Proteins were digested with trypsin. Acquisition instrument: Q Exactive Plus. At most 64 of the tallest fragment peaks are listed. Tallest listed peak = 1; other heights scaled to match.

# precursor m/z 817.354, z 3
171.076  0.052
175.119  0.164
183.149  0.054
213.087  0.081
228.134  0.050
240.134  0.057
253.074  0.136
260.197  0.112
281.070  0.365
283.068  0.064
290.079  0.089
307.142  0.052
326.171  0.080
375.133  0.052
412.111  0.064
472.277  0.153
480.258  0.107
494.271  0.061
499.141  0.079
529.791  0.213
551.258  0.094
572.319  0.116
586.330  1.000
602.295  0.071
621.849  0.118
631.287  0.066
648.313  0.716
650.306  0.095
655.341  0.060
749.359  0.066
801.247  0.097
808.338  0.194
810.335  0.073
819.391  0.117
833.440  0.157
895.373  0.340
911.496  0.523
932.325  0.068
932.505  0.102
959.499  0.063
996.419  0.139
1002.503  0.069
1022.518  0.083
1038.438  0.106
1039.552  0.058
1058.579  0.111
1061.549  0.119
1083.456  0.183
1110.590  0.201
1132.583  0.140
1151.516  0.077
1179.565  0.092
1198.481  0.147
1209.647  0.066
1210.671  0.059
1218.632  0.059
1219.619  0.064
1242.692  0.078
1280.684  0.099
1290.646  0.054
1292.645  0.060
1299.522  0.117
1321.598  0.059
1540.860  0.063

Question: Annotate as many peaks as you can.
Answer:
175.119,y1
551.258,y5
648.313,y6
808.338,y7
895.373,y8
996.419,y9
1083.456,y10
1198.481,y11
1299.522,y12
602.295,b5
749.359,b6
1038.438,b8
1151.516,b9
631.287,y6-NH3
326.171,b3-NH3
375.133,int DC(+57.02)V

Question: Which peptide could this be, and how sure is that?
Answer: VKDC(+57.02)VFC(+57.02)ELTDSTSC(+57.02)PGTSMR (0.99)

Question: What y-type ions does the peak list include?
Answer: y1, y5, y6, y7, y8, y9, y10, y11 and y12.

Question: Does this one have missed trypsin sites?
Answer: No cut occurred after K2, so the count is 1.